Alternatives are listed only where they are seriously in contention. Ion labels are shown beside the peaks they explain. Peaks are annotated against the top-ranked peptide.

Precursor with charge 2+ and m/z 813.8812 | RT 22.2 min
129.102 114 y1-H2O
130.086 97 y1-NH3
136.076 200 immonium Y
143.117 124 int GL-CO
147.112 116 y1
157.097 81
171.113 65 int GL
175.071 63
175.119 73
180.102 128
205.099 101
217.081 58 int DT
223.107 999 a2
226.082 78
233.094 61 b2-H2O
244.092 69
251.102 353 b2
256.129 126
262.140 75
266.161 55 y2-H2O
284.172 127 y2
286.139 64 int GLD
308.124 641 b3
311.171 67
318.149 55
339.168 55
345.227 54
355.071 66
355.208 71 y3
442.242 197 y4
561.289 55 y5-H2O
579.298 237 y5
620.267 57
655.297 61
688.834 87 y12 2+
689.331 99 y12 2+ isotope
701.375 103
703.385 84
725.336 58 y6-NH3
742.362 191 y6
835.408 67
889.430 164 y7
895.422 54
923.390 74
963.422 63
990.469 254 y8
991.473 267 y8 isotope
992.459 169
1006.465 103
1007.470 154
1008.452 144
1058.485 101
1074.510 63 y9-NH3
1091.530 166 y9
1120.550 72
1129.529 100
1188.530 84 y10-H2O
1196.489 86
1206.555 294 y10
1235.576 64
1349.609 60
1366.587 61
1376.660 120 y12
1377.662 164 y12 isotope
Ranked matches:
#1 SYGLDTTFYHSAHK, very high
PTMs: none | Molecular formula: C74H103N19O23 | Precursor error: +0.3 ppm | Explained intensity: 67% | Bonds covered: 12 of 13 | Organism: Drosophila melanogaster | Order not fixed by the main ion series: S1-Y2

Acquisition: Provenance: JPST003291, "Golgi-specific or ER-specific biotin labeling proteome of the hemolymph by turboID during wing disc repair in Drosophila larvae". The sample analysed here came from Drosophila melanogaster. The study asks which fat body-derived humoral proteins, secreted through the Golgi, support wing imaginal disc repair in Drosophila larvae. Golgi-targeted (Mgat2-V5-TurboID), ER-targeted (BirA*G3-ER) or cytosolic (V5-TurboID) biotin ligases were expressed in the fat body. Biotinylated hemolymph proteins were profiled at 0 h and 6 h after genetic wing disc ablation, or without ablation, in three biological replicates. The sample: material: larval hemolymph; genotype: fat body Mgat2-V5-TurboID (Golgi-targeted); treatment: wing disc ablation. The digestion used trypsin. Acquisition details: instrument Q Exactive, fragmentation HCD.